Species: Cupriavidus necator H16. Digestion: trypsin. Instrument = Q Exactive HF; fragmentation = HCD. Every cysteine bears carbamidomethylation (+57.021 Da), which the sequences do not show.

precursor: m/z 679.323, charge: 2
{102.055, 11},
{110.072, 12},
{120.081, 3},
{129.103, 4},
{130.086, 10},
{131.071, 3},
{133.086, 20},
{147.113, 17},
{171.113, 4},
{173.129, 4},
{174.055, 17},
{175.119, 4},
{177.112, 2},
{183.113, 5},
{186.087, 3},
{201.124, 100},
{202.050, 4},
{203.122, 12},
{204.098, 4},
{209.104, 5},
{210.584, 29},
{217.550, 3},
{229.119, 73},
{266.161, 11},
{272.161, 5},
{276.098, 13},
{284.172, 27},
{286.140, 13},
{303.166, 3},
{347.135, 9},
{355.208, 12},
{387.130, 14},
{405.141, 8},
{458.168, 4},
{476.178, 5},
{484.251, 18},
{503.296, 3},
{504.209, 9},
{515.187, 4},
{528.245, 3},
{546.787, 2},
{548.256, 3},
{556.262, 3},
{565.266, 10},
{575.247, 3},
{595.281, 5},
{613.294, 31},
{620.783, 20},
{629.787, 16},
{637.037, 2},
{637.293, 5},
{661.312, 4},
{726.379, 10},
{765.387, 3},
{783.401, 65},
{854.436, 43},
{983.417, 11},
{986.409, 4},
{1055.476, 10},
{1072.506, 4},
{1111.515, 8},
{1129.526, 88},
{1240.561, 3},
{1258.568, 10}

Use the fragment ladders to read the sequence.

The precursor appears at m/z 679.323 with charge 2+; its neutral mass is 1356.631 Da.

y series | from C-terminus | start H2O + H+ (19.018):
y1 147.113: +128.095 = K
y2 284.172: +137.059 = H
y3 355.208: +71.036 = A
y4 484.251: +129.043 = E
y5 613.294: +129.043 = E
y6 726.379: +113.085 = L/I
y7 783.401: +57.022 = G
y8 854.436: +71.035 = A
y? 1072.506: +218.070 = perhaps A + M(+15.99), or M + S (order unknown)
y? 1129.526: +57.020 = G
y? 1258.568: +129.042 = E
Delta mass, final y ion to intact peptide (MH+): 99.07 = V

b ions read from the N-terminal end; the starting point is a proton (1.007):
b2 229.119: +228.112 = perhaps D + L/I, or E + V, or M + P (order unknown)
b3 286.140: +57.021 = G
b? 504.209: +218.069 = perhaps A + M(+15.99), or M + S (order unknown)
b? 575.247: +71.038 = A

Combined: VEG<218.069>AGLEEAHK. These steps give only the mass of each gap. Each L may be isoleucine.

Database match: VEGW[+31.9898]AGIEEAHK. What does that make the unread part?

218.069: W[+31.9898], 218.069 by calculation
Calculated mass 1356.631 Da; observed 1356.631 Da.

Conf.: fairly confident, 90%
Labelled peaks:
y1 147.11
y2 284.17
y3 355.21
y4 484.25
y5 613.29
y6 726.38
y7 783.40
y8 854.44
y9 1072.51
y10 1129.53
y10(2+) 565.27
y11 1258.57
y11(2+) 629.79
b2 229.12
b3 286.14
b4 504.21
b5 575.25
y1-H2O 129.10
y1-NH3 130.09
y2-H2O 266.16
y5-H2O 595.28
y7-H2O 765.39
y9-NH3 1055.48
y9-NH3(2+) 528.25
y10-H2O 1111.52
y10-H2O(2+) 556.26
y11-H2O 1240.56
y11-H2O(2+) 620.78
a2 201.12
int GI 171.11
int AH 209.10
int GW[+31.9898] 276.10
int GW[+31.9898]A 347.14
int EGW[+31.9898]-H2O 387.13
int EGW[+31.9898] 405.14
int EGW[+31.9898]A 476.18
imm. E 102.06
imm. H 110.07